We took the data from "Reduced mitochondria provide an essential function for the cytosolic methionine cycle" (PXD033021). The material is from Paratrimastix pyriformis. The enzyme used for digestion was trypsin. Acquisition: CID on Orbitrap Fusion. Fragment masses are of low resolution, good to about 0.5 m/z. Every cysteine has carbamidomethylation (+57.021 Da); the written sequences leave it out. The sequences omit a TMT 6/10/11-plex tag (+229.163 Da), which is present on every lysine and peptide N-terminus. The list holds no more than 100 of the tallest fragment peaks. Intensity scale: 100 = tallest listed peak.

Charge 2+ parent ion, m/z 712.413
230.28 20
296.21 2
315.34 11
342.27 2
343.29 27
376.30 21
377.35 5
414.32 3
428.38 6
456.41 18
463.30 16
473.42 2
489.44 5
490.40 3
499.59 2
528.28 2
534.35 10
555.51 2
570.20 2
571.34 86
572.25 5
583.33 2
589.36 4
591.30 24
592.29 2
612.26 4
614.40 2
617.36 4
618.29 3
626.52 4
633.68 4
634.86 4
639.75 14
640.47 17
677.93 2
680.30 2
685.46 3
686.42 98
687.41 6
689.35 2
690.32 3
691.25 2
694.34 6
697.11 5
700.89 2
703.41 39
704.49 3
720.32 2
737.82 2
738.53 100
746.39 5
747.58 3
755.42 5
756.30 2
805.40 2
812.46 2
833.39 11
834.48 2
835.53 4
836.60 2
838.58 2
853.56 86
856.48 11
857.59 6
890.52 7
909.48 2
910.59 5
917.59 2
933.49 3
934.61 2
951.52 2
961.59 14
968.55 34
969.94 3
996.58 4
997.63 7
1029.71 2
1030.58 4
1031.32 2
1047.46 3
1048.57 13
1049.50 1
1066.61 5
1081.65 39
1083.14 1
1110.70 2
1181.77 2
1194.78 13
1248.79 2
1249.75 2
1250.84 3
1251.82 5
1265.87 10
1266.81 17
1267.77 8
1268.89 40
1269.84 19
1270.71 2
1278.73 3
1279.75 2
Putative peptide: LIDDFGASK
Reliability: secure, 99%
Formula: C59[13C]8H108N12[15N]2O19; Theoretical neutral mass: 1422.8124 Da; Explained intensity: 67%; Backbone bonds with an ion: 8 of 8; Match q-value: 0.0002; Species: Paratrimastix pyriformis; Measured neutral mass: 1422.811 Da; Stretches of unproven order: none
Fragment assignments:
- y5+, 738.53
- b4+, 686.42
- y6+, 853.56
- b3+, 571.34
- y8+, 1081.65
- prec-H2O++, 703.41
- y7+, 968.55
- b1+, 343.29
- y4+, 591.30
- y1+, 376.30
- b2+, 456.41
- y2+, 463.30
- b7+, 961.59
- b8+, 1048.57
- a1+, 315.34
- b5+, 833.39
- y3+, 534.35
- b6+, 890.52
- b4+ M+1, 687.41
- a2+, 428.38
- y1+ M+1, 377.35
- b3+ M+1, 572.25
- y6-H2O+, 835.53
- b8-H2O+, 1030.58
- y6-H2O+ M+1, 836.60
- y4++, 296.21
- y4+ M+1, 592.29
- b5+ M+1, 834.48
- b8+ M+1, 1049.50